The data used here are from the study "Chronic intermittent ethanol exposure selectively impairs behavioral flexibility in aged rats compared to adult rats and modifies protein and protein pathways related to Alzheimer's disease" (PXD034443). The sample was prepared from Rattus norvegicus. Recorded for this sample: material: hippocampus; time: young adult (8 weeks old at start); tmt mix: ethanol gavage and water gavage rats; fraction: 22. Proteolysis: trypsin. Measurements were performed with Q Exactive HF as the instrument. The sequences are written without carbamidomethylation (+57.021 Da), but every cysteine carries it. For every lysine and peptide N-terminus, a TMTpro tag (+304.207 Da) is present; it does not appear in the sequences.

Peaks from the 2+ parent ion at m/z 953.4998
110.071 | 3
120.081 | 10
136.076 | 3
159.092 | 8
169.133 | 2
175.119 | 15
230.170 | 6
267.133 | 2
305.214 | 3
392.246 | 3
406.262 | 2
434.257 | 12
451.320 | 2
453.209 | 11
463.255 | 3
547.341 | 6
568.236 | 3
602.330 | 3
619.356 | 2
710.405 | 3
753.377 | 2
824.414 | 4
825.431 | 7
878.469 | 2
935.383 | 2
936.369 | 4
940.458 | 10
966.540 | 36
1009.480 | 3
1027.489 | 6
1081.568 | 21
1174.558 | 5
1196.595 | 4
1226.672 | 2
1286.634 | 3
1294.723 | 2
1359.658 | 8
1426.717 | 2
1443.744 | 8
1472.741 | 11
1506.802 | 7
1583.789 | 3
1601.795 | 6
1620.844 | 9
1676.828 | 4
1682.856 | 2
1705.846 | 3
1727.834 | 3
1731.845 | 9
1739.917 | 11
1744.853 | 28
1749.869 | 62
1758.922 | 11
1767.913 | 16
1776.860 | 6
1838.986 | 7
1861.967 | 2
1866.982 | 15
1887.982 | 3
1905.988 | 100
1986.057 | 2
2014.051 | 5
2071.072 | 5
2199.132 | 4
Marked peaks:
267.133 y2 +TF
463.255 y4 +PV
619.356 y5 +R
966.540 y8 +SFI
1081.568 y9 +D
1196.595 y10 +D
1359.658 y11 +Y
1472.741 y12 +I
434.257 b1 +E
547.341 b2 +I
710.405 b3 +Y
825.431 b4 +D
940.458 b5 +D
1027.489 b6 +S
1174.558 b7 +F
1443.744 b9 +IR
602.330 y5-NH3
1009.480 b6-H2O
1426.717 b9-NH3
406.262 a1
1905.988 prec
120.081 imm F
136.076 imm Y
305.214 cleaved tag
Proposed sequence: EIYDDSFIRPVTF [0.99]
Calculated monoisotopic mass: 1904.9845 Da
Share of listed intensity explained: 47%
Observed mass: 1904.985 Da
Cleavage: one end was not made by the enzyme
Order not fixed by the main ion series: P10-V11, T12-F13